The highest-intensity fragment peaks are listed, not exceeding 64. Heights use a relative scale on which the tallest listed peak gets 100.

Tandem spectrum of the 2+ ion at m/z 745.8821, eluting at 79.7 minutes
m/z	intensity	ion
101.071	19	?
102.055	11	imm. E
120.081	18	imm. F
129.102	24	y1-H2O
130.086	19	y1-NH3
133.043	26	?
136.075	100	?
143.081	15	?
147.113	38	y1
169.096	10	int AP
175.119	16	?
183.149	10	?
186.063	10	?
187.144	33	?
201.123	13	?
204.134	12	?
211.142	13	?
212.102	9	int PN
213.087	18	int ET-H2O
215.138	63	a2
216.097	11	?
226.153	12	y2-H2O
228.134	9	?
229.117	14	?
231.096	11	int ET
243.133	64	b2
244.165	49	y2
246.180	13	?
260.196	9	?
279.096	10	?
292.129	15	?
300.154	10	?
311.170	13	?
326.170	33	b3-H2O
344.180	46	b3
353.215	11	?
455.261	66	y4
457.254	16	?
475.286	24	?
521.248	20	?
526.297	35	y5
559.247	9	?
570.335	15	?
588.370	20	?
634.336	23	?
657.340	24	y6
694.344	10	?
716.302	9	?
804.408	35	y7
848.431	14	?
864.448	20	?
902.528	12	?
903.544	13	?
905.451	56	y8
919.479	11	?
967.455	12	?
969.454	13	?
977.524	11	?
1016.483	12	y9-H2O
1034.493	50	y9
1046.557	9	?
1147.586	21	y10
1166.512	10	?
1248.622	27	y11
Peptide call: LETLETFMAPNPK (confidence 99%)
Chemical formula: C67H107N15O21S
Matched intensity: 53%
Bond coverage: 10 of 12
Order not shown by the fragments: L1-E2, P10-N11

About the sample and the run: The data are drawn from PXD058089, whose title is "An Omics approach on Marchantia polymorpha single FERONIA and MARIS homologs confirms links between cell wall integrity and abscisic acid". organism=Marchantia polymorpha. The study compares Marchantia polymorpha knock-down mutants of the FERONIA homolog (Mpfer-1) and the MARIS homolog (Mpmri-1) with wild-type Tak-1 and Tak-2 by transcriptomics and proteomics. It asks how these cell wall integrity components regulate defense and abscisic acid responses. The sample: run type: fraction series; material: thallus with rhizoids; pooled conditions: Tak-1, Tak-2, Mpfer-1, Mpmri-1; extract: strong cation exchange fractionation; fraction: SCX fraction 5. The proteins underwent trypsin digestion. Acquisition: HCD on Q Exactive Plus.